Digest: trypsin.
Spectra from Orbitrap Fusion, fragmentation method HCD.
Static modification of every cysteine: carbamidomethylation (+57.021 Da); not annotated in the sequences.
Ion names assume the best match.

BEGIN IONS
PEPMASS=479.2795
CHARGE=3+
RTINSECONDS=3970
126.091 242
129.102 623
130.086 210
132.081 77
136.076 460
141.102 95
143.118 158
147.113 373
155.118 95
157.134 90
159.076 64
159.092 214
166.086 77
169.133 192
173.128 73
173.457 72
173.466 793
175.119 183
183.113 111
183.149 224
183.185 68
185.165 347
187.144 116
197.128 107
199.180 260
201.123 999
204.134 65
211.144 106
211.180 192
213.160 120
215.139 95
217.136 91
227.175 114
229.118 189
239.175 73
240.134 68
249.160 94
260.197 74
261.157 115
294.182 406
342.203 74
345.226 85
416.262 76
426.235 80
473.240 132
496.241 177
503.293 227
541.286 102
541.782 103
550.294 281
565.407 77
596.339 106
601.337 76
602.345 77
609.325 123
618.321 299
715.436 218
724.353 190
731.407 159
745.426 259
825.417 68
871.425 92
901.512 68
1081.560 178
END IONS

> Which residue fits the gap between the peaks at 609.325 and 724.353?
The observed gap, 115.028, agrees with the residue mass of aspartate (D), 115.027.

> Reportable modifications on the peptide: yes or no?
No, there is none to report.

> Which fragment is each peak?
mz,ion
129.102,y(1)-H2O
130.086,y(1)-NH3
147.113,y(1)
169.133,b(3)-H2O++
199.180,a(2)
227.175,b(2)
294.182,y(2)
473.240,internal-PIFD
496.241,y(4)
541.286,y(9)++
565.407,b(5)
609.325,y(5)
724.353,y(6)
871.425,y(7)
1081.560,y(9)

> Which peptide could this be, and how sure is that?
LLKPIFDISDFK (prob. 99%)

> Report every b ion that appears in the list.
b2 and b5.

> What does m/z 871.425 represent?
The annotation at m/z 871.425 is y(7), which stands for the last 7 residues (FDISDFK), charge 1+.

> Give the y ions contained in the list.
y1, y2, y4, y5, y6, y7 and y9.